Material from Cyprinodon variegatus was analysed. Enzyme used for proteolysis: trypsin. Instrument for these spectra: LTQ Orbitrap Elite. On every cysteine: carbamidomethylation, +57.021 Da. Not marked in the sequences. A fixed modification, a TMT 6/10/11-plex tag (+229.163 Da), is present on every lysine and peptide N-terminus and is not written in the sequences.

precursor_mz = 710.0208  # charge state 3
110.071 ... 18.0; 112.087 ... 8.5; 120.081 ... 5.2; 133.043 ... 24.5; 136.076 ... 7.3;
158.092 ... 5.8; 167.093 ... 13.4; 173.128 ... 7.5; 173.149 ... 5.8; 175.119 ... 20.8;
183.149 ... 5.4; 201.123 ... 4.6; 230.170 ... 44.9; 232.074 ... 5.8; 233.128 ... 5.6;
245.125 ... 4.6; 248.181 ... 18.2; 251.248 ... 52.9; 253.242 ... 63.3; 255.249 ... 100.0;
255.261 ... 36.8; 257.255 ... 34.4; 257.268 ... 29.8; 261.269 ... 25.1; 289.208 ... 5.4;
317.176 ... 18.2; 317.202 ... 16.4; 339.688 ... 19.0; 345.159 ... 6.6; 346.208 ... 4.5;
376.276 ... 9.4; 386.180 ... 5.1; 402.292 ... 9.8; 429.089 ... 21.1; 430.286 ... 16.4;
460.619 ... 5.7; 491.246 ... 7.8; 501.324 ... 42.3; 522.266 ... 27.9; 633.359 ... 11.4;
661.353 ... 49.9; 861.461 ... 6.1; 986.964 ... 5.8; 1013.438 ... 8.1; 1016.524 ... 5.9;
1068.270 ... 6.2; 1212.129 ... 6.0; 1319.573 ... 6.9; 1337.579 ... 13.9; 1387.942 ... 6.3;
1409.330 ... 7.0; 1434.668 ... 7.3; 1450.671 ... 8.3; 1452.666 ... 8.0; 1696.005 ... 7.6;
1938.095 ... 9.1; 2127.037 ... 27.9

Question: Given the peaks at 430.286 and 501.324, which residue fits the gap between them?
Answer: The difference is 71.038, which corresponds to alanine (A), residue mass 71.037.

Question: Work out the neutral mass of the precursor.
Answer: 2127.041 Da, found by subtracting 1.00728 from the m/z and multiplying the difference by 3.

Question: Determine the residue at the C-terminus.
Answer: Arginine (R).

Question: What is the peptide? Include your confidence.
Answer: SLACISSSNWDRPYSR
Est. probability: 0.99

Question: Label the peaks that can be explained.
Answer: y1 (175.119), y4 (522.266), y5++ (339.688), b1 (317.202), b2 (430.286), b3 (501.324), b4 (661.353), b11 (1450.671), y1-NH3 (158.092), y2-NH3 (245.125), y11-NH3 (1337.579), a1 (289.208), a2 (402.292), a4 (633.359), int LAC (345.159), Imm-R-NH3 (112.087), Imm-C(cam) (133.043), Imm-Y (136.076), whole tag (230.170)

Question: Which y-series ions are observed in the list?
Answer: y1, y4 and y5.

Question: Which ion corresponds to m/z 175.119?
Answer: For m/z 175.119, the assignment is y1: the last residue (R), charge 1+.

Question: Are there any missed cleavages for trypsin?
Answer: Zero missed sites.

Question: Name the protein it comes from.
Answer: Glycine cleavage system P protein (A0A3Q2D4F9), residues 999 to 1014; number of other genes with the same peptide: 2.